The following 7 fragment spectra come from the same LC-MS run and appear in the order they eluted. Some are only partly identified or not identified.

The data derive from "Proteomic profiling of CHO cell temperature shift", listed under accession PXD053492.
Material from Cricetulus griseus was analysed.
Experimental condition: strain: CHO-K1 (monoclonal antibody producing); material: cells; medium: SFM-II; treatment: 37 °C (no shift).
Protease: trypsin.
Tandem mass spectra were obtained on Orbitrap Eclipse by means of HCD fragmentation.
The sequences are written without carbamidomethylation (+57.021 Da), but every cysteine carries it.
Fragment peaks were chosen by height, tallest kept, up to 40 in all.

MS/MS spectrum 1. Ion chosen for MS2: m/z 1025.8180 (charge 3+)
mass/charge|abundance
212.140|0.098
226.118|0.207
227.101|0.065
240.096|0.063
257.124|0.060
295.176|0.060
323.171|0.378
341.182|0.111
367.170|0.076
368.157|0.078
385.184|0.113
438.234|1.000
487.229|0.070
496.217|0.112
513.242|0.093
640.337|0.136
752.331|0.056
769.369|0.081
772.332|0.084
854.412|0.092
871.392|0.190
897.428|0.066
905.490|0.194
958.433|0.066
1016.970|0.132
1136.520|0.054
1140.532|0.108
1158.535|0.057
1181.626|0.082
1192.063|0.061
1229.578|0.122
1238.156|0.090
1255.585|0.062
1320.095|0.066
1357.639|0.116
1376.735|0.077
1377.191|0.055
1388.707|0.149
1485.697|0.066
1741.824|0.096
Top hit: TQHEEFVSSLAQQQQQQQQQQQPPQP (prob. 0.99)
Share of listed intensity explained: 66%; Order not fixed by the main ion series: T1-H3, E5-F6, S9-L10, P24-P26
Assigned peaks: 226.118 [y_2-H2O], 227.101 [y_2-NH3], 240.096 [b_4-NH3++], 257.124 [QQ internal], 323.171 [y_3-H2O], 341.182 [y_3], 367.170 [b_3], 385.184 [QQQ internal], 438.234 [y_4], 496.217 [b_4], 513.242 [QQQQ internal], 772.332 [b_6], 871.392 [b_7], 958.433 [b_8], 1140.532 [b_10-H2O], 1158.535 [b_10], 1229.578 [b_11], 1255.585 [b_21++], 1357.639 [b_12], 1485.697 [b_13], 1741.824 [b_15]

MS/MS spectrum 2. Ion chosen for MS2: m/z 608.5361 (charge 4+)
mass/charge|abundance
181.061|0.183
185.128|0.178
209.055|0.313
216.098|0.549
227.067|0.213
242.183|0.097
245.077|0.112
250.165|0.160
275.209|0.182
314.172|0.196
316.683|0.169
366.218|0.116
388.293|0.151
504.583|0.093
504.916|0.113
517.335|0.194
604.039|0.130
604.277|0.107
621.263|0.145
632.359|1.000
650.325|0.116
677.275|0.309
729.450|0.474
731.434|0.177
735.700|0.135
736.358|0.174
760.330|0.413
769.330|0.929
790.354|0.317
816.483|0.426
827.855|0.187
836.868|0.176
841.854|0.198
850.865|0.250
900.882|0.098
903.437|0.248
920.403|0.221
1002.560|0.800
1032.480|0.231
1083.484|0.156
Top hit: EN(-17.03)GVTHAIDYHTTDYVDEIKK (prob. 0.70); none of these (prob. 0.30)
Assigned peaks: 185.128 [AI internal], 209.055 [b_2-H2O], 227.067 [b_2], 245.077 [DE internal], 250.165 [y_4-H2O++], 275.209 [y_2], 316.683 [y_5++], 366.218 [y_6++], 388.293 [y_3], 504.583 [y_12+++], 504.916 [y_12+++ 13C], 517.335 [y_4], 604.039 [parent-H2O++++], 604.277 [parent-NH3++++], 621.263 [b_6], 632.359 [y_5], 731.434 [y_6], 735.700 [y_19+++], 760.330 [b_14-H2O++], 769.330 [b_14++], 841.854 [b_15-H2O++], 850.865 [b_15++], 920.403 [b_9], 1083.484 [b_10]

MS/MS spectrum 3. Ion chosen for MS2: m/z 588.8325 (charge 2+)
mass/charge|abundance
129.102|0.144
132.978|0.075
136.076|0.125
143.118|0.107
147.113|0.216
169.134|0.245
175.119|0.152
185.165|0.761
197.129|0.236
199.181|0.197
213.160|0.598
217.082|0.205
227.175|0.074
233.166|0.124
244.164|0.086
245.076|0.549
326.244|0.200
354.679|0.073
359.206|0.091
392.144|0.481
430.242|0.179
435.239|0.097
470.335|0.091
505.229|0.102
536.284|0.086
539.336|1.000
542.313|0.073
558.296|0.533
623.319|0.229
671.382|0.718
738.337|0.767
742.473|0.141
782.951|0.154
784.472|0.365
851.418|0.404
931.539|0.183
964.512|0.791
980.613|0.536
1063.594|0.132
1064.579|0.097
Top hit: IVLIDSTPYR (prob. 0.99)
Share of listed intensity explained: 38%; Order not fixed by the main ion series: P8-Y9
Assigned peaks: 136.076 [immonium Y], 175.119 [y_1], 185.165 [a_2], 213.160 [b_2], 326.244 [b_3], 435.239 [y_3], 536.284 [y_4], 623.319 [y_5], 738.337 [y_6], 851.418 [y_7], 964.512 [y_8], 1063.594 [y_9]

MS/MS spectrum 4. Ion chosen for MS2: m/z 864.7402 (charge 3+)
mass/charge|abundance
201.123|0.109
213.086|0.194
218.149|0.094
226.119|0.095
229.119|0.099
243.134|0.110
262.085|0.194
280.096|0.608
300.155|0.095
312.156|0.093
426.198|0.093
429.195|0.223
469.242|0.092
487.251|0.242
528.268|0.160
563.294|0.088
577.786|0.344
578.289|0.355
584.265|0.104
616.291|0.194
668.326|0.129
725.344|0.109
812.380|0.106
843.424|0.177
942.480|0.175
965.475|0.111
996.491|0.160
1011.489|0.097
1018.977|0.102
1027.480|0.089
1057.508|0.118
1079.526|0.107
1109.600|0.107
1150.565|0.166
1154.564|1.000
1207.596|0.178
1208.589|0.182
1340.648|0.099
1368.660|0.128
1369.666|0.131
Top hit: HTGPGILSMANAGPNTNGSQFFICT (prob. 0.90)
Share of listed intensity explained: 22%; Order not fixed by the main ion series: H1-I6, L7-A10, P14-I23, C24-T25
Assigned peaks: 226.119 [AGP internal], 262.085 [y_2-H2O], 280.096 [y_2], 563.294 [b_6], 965.475 [b_10], 1079.526 [b_11], 1150.565 [b_12], 1207.596 [b_13]

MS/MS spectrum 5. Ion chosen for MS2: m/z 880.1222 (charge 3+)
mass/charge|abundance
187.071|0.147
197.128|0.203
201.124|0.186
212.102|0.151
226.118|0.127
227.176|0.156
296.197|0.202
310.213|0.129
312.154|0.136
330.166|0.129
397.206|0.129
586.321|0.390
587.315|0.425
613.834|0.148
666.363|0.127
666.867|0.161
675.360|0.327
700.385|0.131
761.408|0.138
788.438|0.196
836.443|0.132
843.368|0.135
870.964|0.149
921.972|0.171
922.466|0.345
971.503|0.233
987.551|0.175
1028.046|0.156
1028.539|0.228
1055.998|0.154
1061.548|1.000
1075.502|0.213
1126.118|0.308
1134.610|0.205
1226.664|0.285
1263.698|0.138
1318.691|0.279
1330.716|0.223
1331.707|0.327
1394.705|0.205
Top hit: GEEAPVIVGSALCALEQRDPELGVK with an M+1 precursor (prob. 0.60); none of these (prob. 0.40)
Assigned peaks: 187.071 [b_2], 921.972 [y_17++], 922.466 [y_17++ 13C], 971.503 [y_18++], 1028.046 [y_19++], 1028.539 [y_19++ 13C]

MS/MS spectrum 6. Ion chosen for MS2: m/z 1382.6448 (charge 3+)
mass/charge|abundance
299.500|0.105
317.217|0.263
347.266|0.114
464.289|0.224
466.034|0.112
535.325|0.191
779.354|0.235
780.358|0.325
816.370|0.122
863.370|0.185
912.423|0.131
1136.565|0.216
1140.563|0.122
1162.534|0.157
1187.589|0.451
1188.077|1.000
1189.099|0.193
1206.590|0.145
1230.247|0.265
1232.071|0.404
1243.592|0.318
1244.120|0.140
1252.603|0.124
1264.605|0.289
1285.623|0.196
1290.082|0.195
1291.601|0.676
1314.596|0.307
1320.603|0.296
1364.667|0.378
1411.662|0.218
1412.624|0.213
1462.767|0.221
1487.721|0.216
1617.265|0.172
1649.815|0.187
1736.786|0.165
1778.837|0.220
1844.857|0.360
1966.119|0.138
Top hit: VSSPSPTEEEEEDLLEPKLEEEGEVVEN(+0.98)DEELAFLGK (prob. 0.75); none of these (prob. 0.25)
Assigned peaks: 317.217 [y_3], 464.289 [y_4], 535.325 [y_5], 1136.565 [y_10], 1188.077 [y_21++], 1243.592 [y_22-H2O++], 1252.603 [y_22++], 1291.601 [y_34+++], 1364.667 [y_12], 1487.721 [y_26++], 1649.815 [y_15], 1736.786 [y_30-H2O++], 1778.837 [y_16], 1844.857 [y_32++]

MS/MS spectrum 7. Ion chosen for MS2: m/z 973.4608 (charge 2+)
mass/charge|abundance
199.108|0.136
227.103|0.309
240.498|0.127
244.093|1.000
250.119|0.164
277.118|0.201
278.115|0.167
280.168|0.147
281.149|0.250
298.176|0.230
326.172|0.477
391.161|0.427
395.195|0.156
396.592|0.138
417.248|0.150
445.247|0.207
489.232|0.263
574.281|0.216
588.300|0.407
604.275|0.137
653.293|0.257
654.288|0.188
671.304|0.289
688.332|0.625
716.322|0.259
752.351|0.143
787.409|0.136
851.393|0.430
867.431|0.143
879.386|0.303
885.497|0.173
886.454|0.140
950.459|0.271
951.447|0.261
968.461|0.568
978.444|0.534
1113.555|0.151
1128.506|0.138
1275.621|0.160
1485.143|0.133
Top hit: DQFPEVYVPTVFENYV (prob. 0.99)
Share of listed intensity explained: 80%; Order not fixed by the main ion series: D1-Q2, P4-V6, P9-V11, F12-E13, Y15-V16
Assigned peaks: 199.108 [PT internal], 227.103 [PE internal], 244.093 [b_2], 250.119 [NY-CO internal], 277.118 [FE internal], 278.115 [NY internal], 281.149 [y_2], 298.176 [VPT internal], 326.172 [PEV internal], 391.161 [b_3], 395.195 [y_3], 445.247 [PTVF internal], 489.232 [PEVY internal], 588.300 [PEVYV internal], 653.293 [y_5-H2O], 671.304 [y_5], 688.332 [a_6], 716.322 [b_6], 752.351 [y_6-H2O], 851.393 [a_7], 879.386 [b_7], 950.459 [y_8-H2O], 951.447 [y_8-NH3], 968.461 [y_8], 978.444 [b_8], 1275.621 [b_11]